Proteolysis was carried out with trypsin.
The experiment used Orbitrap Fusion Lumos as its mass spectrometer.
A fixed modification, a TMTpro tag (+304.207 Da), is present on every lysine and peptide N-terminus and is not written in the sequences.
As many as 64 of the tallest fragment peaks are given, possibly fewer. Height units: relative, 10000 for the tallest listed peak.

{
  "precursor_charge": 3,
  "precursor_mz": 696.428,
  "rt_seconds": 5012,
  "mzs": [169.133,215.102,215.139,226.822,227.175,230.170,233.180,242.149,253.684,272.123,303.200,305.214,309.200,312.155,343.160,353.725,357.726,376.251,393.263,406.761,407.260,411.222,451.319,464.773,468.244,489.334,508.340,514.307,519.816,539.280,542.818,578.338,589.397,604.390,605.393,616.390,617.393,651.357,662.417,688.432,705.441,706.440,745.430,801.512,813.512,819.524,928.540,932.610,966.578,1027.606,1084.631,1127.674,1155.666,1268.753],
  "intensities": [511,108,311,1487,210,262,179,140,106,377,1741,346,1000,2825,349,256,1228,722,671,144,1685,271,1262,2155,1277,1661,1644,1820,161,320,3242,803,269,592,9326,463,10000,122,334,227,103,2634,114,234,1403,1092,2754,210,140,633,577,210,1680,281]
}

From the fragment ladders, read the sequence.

Neutral mass 2086.262 Da (precursor m/z 696.428, 3+).

The y series goes from the C-terminus, and its starting value is water plus a proton (19.018):
y1 451.319: +432.301 = K(+304.21)
y2 508.340: +57.021 = G
y3 605.393: +97.053 = P
y4 706.440: +101.047 = T
y5 819.524: +113.084 = L/I
y6 932.610: +113.086 = L/I
Mass difference, last y ion to MH+: 1154.66 = an open gap

b ladder, read from the N-terminal end, beginning with a proton (1.007):
b1 376.251: +375.244 = A with the terminal +304.21
b2 489.334: +113.083 = L/I
b3 617.393: +128.059 = Q
b5 813.512: +196.119 = a gap that fits P + V (order open)
b6 928.540: +115.028 = D
b7 1027.606: +99.066 = V
b8 1084.631: +57.025 = G
b9 1155.666: +71.035 = A
b10 1268.753: +113.087 = L/I

Together the steps give ALQ{196.119}DVGALLTPGK, with each open stretch written as its mass. Read L as L or I.

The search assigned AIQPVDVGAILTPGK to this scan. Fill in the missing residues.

196.119 Da is PV, whose residues add up to 196.121.
Calculated mass 2086.265 Da; observed 2086.262 Da.

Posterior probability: 0.99
Peaks accounted for: 215.10 (int. VD); 215.14 (int. LT); 227.18 (int. IL); 242.15 (int. IQ); 272.12 (int. DVG); 303.20 (y3^2+); 305.21 (cleaved tag); 312.16 (int. PVD); 343.16 (int. DVGA); 353.73 (y4^2+); 376.25 (b1); 411.22 (int. PVDV); 451.32 (y1); 468.24 (int. PVDVG); 489.33 (b2); 508.34 (y2); 539.28 (int. PVDVGA); 589.40 (a3); 605.39 (y3); 617.39 (b3); 688.43 (y4-18); 706.44 (y4); 801.51 (y5-18); 813.51 (b5); 819.52 (y5); 928.54 (b6); 932.61 (y6); 1027.61 (b7); 1084.63 (b8); 1127.67 (a9); 1155.67 (b9); 1268.75 (b10)